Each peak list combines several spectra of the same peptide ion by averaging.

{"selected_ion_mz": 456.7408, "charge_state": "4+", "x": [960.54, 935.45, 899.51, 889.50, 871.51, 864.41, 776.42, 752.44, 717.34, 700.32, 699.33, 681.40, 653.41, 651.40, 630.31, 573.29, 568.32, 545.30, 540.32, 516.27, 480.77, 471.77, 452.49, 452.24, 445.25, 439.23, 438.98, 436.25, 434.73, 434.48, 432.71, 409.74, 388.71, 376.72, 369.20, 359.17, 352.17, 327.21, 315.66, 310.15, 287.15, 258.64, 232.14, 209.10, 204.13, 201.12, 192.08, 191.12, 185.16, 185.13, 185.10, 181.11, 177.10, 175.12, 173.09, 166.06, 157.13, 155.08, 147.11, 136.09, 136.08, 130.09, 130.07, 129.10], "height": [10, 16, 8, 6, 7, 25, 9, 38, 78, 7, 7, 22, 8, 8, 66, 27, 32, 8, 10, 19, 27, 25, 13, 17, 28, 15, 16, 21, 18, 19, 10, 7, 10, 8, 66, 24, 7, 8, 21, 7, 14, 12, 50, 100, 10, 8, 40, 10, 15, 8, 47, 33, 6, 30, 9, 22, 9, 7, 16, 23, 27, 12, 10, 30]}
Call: AHTGRPGVIAFSGGFHGR, almost certain
Chemical formula: C81H122N28O21; Theoretical neutral mass: 1822.9339 Da; Backbone bonds with an ion: 13 of 17
Fragment annotation: [(155.08, "PG internal"), (157.13, "IA-CO internal"), (175.12, "y1"), (181.11, "a2"), (185.10, "y3++"), (185.13, "IA internal"), (209.10, "b2"), (232.14, "y2"), (258.64, "y4++"), (287.15, "y5++"), (310.15, "b3"), (315.66, "y6++"), (352.17, "y3-NH3"), (359.17, "y7++"), (369.20, "y3"), (388.71, "b8++"), (432.71, "y8++"), (436.25, "b9-H2O++"), (438.98, "y17++++"), (439.23, "y17++++ isotope"), (445.25, "b9++"), (452.24, "prec-H2O++++"), (452.49, "prec-NH3++++"), (471.77, "b10-H2O++"), (480.77, "b10++"), (516.27, "y4"), (545.30, "b11-H2O++"), (573.29, "y5"), (630.31, "y6"), (699.33, "y7-H2O"), (700.32, "y7-NH3"), (717.34, "y7"), (776.42, "b8"), (864.41, "y8"), (889.50, "b9"), (935.45, "y9"), (960.54, "b10")]

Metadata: Derived from Escherichia coli. Precursors were fragmented using HCD.